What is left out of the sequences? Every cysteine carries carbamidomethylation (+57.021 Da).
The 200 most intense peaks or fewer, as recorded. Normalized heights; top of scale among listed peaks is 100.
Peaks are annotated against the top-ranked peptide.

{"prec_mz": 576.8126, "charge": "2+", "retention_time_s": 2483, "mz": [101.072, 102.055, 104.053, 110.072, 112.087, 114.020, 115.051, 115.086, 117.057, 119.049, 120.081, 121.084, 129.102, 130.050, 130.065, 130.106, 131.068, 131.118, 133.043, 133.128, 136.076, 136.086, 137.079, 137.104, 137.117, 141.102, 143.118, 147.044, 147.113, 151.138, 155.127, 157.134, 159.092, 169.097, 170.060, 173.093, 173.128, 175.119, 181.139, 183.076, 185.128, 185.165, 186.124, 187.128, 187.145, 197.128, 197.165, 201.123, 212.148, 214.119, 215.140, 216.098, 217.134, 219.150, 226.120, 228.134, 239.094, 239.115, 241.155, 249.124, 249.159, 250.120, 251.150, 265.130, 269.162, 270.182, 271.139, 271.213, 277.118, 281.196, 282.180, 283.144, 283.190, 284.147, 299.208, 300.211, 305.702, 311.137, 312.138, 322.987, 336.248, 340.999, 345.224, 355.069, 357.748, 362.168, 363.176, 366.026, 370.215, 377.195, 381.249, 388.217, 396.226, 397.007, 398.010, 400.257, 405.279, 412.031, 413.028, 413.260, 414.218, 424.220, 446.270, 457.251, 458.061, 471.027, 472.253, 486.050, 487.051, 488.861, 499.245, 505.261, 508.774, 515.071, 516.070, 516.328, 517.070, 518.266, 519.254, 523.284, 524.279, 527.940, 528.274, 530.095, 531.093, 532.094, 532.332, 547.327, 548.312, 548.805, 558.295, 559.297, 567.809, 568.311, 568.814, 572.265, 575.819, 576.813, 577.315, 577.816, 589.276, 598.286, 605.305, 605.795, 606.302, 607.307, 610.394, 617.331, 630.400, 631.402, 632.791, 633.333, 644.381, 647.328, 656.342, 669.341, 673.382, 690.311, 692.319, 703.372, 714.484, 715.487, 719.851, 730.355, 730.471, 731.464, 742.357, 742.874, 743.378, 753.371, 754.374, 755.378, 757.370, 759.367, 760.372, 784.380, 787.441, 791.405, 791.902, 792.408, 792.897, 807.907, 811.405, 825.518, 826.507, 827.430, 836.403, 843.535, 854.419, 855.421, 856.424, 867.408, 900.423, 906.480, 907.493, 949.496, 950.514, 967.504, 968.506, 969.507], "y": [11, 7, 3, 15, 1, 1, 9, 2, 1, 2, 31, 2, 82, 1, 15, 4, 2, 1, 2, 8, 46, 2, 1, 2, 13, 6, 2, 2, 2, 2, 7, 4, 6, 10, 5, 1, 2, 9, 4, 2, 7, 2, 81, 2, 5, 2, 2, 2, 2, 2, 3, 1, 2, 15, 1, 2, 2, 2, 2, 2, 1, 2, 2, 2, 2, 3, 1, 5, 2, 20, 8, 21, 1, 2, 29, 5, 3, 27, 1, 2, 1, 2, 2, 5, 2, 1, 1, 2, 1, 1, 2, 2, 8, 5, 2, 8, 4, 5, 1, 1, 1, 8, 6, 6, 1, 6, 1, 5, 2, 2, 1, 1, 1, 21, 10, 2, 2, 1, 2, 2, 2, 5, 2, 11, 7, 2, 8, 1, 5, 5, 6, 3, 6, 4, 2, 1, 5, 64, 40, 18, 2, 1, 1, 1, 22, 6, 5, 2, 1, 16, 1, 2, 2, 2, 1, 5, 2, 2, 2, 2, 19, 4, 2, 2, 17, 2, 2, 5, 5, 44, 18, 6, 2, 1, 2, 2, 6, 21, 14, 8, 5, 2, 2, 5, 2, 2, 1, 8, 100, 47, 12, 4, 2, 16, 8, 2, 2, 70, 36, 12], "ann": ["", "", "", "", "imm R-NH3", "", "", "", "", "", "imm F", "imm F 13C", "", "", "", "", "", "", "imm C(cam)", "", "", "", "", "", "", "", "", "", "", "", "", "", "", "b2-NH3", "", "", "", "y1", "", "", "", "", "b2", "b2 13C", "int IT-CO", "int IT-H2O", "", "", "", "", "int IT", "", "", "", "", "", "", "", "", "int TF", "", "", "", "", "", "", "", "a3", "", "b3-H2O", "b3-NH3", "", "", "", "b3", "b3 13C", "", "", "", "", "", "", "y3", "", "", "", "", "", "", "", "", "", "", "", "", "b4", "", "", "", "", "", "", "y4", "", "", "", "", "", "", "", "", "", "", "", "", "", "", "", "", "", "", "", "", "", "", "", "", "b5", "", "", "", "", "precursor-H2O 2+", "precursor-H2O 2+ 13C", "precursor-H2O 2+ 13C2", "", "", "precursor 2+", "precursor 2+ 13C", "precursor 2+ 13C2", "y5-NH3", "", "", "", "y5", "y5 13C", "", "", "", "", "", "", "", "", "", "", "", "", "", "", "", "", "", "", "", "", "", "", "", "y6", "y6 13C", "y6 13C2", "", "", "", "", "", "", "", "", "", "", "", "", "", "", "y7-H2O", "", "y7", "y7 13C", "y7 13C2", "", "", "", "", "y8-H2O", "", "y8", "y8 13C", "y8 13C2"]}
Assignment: GKITFCTGIR
Probability correct: 99%
Other possibilities: none
Calculated monoisotopic mass: 1151.6121 Da | Error: -1.3 ppm | Matched intensity: 48% | Cleavages seen: 7 of 9 | From protein: 26S proteasome non-ATPase regulatory subunit 4 (PSMD4, P55036) | Protein positions: 82-91 | Measured neutral mass: 1151.611 Da

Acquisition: Sample origin: Homo sapiens. Sample details: strain: Jurkat; extract: K-GG peptide immunoprecipitation; method: SILAC triple labelling (light/medium/heavy), basic reversed-phase fractionation; fraction: basic reversed-phase fraction 3. The enzyme used for digestion was trypsin. The fragments were produced by HCD.